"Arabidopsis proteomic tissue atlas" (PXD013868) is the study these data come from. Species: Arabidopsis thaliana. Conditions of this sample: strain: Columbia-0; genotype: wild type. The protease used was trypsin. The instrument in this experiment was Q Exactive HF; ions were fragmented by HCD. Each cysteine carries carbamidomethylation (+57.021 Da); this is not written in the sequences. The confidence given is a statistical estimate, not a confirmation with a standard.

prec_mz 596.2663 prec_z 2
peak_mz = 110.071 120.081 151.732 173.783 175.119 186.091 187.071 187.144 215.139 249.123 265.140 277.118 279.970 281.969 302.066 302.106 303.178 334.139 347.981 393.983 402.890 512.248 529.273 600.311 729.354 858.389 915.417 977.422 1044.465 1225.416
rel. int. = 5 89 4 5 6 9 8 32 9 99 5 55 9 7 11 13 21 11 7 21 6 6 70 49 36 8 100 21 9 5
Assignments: y1 175.119; y2 303.178; y4 529.273; y5 600.311; y6 729.354; y7 858.389; y8 915.417; y9 1044.465; b2 277.118; b3 334.139; y4-NH3 512.248; a2 249.123; int. EG 187.071; F immonium 120.081
Proposed peptide: FEGEEAPEQR [0.99]
Mods: none | Molecular formula: C50H74N14O20 | Calculated monoisotopic mass: 1190.5204 Da | Intensity explained: 77% | Measured neutral mass: 1190.518 Da | Residues the ladder does not order: P7-E8